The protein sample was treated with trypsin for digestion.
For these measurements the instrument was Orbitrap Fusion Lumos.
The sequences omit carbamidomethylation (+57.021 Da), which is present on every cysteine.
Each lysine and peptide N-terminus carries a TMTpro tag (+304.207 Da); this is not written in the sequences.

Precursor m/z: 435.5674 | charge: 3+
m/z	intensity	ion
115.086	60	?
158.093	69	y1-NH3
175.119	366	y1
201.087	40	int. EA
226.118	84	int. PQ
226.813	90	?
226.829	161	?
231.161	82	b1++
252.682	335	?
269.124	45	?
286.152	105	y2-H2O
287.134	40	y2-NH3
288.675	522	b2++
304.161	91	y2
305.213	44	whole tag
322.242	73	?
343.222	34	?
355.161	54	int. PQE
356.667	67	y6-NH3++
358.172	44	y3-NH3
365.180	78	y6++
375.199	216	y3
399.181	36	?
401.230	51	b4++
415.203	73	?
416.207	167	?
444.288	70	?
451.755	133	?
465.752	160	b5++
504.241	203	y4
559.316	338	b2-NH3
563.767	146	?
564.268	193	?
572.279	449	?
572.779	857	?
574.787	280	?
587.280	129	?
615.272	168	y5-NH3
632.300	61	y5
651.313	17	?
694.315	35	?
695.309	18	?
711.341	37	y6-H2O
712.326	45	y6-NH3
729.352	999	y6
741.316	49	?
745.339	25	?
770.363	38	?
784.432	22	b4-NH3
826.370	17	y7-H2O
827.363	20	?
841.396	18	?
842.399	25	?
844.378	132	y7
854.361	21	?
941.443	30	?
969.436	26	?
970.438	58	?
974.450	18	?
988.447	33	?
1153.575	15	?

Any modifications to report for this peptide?
No, there is none to report.

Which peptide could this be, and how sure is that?
RDPQEAER
Reliability: firm, 99%